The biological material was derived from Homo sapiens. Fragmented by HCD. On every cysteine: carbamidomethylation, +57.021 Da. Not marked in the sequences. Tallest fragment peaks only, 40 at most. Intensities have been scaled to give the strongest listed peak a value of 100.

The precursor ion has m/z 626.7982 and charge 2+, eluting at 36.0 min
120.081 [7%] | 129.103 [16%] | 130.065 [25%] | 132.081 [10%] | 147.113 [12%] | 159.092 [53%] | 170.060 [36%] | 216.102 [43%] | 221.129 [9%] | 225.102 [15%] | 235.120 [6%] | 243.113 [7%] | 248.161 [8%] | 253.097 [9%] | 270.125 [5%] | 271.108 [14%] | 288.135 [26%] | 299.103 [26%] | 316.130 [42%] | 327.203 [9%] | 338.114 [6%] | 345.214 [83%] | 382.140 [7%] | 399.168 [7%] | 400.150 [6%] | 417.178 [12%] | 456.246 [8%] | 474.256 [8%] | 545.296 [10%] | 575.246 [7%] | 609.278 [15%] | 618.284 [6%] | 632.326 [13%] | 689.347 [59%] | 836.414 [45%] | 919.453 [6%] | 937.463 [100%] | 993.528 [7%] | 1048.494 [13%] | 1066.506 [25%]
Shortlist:
* WETFGSAEPTK (confidence 0.99)
Modifications: none; Molecular formula: C57H81N13O19; Precursor error: +3.7 ppm; Source protein: ADP-ribosylation factor GTPase-activating protein 1 (ARFGAP1, Q8N6T3); Position in protein: 329-339; Species: Homo sapiens; Neutral mass: 1251.582 Da
Peak assignments:
m/z 120.08: imm(F)
m/z 129.10: y1-H2O
m/z 147.11: y1
m/z 159.09: imm(W)
m/z 248.16: y2
m/z 288.14: a2
m/z 316.13: b2
m/z 327.20: y3-H2O
m/z 345.21: y3
m/z 399.17: b3-H2O
m/z 417.18: b3
m/z 456.25: y4-H2O
m/z 474.26: y4
m/z 545.30: y5
m/z 618.28: p-NH3²⁺
m/z 632.33: y6
m/z 689.35: y7
m/z 836.41: y8
m/z 919.45: y9-H2O
m/z 937.46: y9
m/z 1048.49: y10-H2O
m/z 1066.51: y10